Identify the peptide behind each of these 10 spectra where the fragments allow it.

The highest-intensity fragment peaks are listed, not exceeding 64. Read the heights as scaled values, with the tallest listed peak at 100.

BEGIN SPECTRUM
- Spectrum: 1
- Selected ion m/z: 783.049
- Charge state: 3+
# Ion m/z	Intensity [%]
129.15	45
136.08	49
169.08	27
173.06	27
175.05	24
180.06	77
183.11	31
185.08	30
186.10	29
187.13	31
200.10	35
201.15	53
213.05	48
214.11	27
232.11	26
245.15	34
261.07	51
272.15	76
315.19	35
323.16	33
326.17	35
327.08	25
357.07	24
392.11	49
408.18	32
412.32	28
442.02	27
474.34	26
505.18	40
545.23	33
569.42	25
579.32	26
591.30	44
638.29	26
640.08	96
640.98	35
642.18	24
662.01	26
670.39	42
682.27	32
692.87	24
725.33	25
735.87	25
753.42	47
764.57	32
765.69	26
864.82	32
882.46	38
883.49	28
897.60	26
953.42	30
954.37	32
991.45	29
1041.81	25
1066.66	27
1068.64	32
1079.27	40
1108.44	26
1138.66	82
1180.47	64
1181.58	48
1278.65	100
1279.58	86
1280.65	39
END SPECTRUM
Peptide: IM(ox)EDLVTSYPDLAEAHALEGR with an M+1 precursor
Est. probability: 0.99
Next best: n/a
Peak assignments:
ion	m/z
y12+	1278.65
y12++	640.08
y12+ 13C	1279.58
b2+	261.07
imm Y	136.08
y7+	753.42
y11++	591.30
b4+	505.18
y8+	882.46
y5+	545.23
y6+	682.27
b9+	1068.64
y16++	864.82
y9+	953.42
y10+	1066.66
y8++	442.02
y4+	474.34
y2+	232.11
y1+	175.05

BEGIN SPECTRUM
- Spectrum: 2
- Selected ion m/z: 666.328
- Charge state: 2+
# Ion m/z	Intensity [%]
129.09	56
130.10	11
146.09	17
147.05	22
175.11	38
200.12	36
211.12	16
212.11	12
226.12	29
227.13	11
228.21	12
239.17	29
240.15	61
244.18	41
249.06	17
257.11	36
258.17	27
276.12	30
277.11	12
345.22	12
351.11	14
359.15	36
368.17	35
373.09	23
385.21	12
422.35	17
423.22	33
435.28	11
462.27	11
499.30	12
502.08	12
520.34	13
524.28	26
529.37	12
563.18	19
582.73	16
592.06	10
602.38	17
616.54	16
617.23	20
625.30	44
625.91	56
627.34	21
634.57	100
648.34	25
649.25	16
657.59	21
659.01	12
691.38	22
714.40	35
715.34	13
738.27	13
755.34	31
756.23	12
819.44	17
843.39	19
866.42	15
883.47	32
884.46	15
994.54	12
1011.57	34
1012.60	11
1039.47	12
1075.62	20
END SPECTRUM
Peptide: QQQQQQQM(ox)LR
Est. probability: 0.99
Next best: n/a
Peak assignments:
ion	m/z
b2-NH3+	240.15
y1+	175.11
b2+	257.11
b3-NH3+	368.17
b2-H2O+	239.17
y5+	691.38
p-H2O++	657.59
y8+	1075.62
y4+	563.18
y6+	819.44
y9++	602.38
b3+	385.21
y3+	435.28

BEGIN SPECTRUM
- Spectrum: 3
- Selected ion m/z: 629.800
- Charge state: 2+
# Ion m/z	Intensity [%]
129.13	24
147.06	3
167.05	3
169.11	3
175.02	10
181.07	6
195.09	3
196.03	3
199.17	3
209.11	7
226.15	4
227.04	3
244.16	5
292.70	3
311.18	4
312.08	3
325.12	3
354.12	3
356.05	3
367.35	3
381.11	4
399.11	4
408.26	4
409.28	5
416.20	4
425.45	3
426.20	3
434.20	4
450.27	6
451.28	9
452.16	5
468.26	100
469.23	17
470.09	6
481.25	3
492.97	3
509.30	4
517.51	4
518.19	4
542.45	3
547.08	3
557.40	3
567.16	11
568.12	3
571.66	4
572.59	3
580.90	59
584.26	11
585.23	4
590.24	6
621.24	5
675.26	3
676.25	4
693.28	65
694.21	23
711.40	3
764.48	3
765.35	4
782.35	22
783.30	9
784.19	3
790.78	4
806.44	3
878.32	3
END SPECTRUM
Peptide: unidentified

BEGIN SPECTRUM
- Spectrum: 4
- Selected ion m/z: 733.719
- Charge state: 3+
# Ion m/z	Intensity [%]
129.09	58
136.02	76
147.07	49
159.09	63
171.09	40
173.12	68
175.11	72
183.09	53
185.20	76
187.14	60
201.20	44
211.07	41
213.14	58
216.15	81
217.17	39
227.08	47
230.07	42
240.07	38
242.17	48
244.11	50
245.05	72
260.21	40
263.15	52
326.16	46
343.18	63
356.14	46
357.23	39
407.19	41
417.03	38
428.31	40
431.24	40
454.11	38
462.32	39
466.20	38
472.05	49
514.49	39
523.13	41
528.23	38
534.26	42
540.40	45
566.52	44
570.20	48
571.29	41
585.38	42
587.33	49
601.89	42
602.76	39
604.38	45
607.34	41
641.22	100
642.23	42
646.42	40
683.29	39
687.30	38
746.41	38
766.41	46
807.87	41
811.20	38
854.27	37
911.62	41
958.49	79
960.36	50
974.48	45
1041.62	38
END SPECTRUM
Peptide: not identified

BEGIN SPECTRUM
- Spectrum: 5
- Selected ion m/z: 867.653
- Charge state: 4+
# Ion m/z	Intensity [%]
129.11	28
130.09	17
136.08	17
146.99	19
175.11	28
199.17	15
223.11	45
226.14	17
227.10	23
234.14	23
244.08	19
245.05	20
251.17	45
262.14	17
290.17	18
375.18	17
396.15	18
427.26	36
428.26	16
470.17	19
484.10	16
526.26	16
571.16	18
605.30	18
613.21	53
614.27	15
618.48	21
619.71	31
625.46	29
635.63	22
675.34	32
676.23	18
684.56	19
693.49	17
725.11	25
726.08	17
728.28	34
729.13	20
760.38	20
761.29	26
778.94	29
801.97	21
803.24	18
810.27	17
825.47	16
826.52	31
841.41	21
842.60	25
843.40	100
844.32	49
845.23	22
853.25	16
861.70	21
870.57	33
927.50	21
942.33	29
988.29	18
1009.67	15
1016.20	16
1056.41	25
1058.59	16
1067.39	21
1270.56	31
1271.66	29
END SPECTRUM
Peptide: NFLHLTDKDGEPPQM(ox)LLEDSNNVDDSVHDR with an M+1 precursor
Est. probability: 0.98
Next best: n/a
Peak assignments:
ion	m/z
y7+	843.40
y5+	613.21
y7+ 13C	844.32
y3+	427.26
y6+	728.28
b15++	870.57
b11+	1270.56
b11+ 13C	1271.66
b5+	625.46
y8+	942.33
y1+	175.11
y9+	1056.41
b22+++	842.60
a2+	234.14
b7+	841.41
b9-NH3+	1067.39
b16+++	618.48
y6+ 13C	729.13
b2-NH3+	245.05
b12++	684.56
b2-H2O+	244.08
y2+	290.17
b3+	375.18
b2+	262.14
y4+	526.26
y5+ 13C	614.27

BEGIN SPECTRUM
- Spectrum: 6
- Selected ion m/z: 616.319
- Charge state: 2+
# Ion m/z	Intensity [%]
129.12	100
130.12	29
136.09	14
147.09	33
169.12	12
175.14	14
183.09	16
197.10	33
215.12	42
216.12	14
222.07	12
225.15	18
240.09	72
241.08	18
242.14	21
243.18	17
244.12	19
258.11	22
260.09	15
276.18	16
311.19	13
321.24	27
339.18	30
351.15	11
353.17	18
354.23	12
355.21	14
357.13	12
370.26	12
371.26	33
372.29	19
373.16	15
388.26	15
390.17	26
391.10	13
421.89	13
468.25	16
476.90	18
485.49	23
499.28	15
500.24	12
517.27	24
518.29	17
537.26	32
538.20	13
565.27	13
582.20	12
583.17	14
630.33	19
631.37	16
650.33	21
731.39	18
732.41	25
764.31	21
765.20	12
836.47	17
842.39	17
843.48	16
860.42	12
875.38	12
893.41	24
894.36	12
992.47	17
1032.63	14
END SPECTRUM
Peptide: no reliable match

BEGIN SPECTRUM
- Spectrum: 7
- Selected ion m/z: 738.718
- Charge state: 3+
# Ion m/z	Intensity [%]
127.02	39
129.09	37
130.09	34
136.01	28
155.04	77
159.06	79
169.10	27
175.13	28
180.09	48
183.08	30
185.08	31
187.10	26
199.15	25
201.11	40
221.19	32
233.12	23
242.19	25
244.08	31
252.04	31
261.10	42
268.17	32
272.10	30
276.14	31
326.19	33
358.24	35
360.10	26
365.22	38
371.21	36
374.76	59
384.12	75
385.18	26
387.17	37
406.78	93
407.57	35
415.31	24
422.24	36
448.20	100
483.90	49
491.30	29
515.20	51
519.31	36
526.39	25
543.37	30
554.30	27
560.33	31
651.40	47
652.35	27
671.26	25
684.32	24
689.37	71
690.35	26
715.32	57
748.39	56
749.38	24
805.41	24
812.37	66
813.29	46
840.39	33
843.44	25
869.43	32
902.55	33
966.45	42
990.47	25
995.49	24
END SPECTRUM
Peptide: GPLGPPGLPGFSGNPGPPGLPGM(ox)K
Est. probability: 0.99
Next best: n/a
Peak assignments:
ion	m/z
y4+	448.20
b2+	155.04
b8+	689.37
y8+	812.37
y7+	715.32
y10++	483.90
y10+	966.45
a2+	127.02
y1-H2O+	129.09
b6+	519.31
b5+	422.24
b3+	268.17
y9+	869.43
y2-H2O+	276.14
a6+	491.30
b8+ 13C	690.35
b10+	843.44
b8-H2O+	671.26
b11+	990.47

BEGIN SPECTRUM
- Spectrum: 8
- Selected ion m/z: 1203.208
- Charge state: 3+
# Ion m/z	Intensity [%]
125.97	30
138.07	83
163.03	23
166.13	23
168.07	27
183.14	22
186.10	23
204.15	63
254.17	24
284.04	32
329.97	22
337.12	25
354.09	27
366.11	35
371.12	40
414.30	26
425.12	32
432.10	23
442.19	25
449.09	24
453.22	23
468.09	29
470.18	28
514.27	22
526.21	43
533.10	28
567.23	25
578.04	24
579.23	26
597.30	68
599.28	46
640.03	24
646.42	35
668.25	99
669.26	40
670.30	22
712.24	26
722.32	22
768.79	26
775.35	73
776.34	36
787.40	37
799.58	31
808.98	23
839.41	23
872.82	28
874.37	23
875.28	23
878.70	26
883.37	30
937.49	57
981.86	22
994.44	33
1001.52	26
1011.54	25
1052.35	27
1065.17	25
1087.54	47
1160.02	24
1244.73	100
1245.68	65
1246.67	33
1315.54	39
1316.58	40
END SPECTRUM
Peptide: TADHTAAPTADGDDEEM(ox)M(ox)ATEVAPSSVVELTDLGK with an M+1 precursor
Est. probability: 0.99
Next best: n/a
Peak assignments:
ion	m/z
y12+	1244.73
b7+	668.25
y7+	775.35
b6+	597.30
y12+ 13C	1245.68
y2+	204.15
b10+	937.49
b5+	526.21
y13+ 13C	1316.58
b7+ 13C	669.26
y13+	1315.54
y7+ 13C	776.34
y6+	646.42
b4+	425.12
b16++	799.58
y5+	533.10
b17++	872.82
b11+	1052.35
b6-H2O+	579.23
y4-H2O+	414.30
y4+	432.10
y2-H2O+	186.10
y8+	874.37
b19++	981.86

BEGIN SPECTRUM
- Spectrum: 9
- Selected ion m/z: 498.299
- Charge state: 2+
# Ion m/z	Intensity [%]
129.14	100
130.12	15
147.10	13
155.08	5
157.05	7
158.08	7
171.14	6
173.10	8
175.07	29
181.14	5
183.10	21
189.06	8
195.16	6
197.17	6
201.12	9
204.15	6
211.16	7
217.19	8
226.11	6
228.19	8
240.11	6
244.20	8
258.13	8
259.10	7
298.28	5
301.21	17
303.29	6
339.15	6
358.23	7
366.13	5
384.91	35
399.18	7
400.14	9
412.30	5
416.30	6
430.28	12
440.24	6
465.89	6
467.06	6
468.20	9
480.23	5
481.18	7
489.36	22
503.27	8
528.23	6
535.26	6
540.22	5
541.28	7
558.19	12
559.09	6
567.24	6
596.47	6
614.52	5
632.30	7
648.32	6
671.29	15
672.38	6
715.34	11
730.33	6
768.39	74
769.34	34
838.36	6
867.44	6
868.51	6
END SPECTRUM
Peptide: unassigned

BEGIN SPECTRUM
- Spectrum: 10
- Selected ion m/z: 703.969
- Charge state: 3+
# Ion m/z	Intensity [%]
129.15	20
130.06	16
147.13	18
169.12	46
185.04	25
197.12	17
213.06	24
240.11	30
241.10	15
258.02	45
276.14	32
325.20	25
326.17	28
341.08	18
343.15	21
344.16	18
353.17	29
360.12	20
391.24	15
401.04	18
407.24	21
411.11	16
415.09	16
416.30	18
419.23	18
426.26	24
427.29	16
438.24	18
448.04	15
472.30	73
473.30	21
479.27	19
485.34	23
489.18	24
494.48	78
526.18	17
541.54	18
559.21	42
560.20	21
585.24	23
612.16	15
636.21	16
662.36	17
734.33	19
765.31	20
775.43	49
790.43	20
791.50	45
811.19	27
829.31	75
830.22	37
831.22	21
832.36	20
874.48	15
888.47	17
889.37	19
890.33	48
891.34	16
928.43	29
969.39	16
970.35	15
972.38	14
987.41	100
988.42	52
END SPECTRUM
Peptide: ASLS(ph)PM(ox)DEPVPDSESPVEK
Est. probability: 0.85
Next best: AS(ph)LSPM(ox)DEPVPDSESPVEK (0.10)
Same sequence; the site is what is uncertain.
Peak assignments (best match):
ion	m/z
y9+	987.41
y9++	494.48
b8-H3PO4+	829.31
y4+	472.30
y9+ 13C	988.42
y7+	775.43
y8+	890.33
y5+	559.21
b8-H3PO4+ 13C	830.22
y2+	276.14
b6-H3PO4+	585.24
y5+ 13C	560.20
y4+ 13C	473.30
b5-H3PO4+	438.24
y1+	147.13
b4-H3PO4+	341.08
a4+	411.11
y8+ 13C	891.34

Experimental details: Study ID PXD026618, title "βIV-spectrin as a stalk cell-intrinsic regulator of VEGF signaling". The sample derives from Mus musculus. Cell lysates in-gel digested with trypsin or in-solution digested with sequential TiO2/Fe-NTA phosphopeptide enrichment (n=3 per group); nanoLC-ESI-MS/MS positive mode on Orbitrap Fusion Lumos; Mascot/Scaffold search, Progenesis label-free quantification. The peptides were measured on Orbitrap Fusion Lumos. Expect fragment mass errors of up to 0.5 m/z.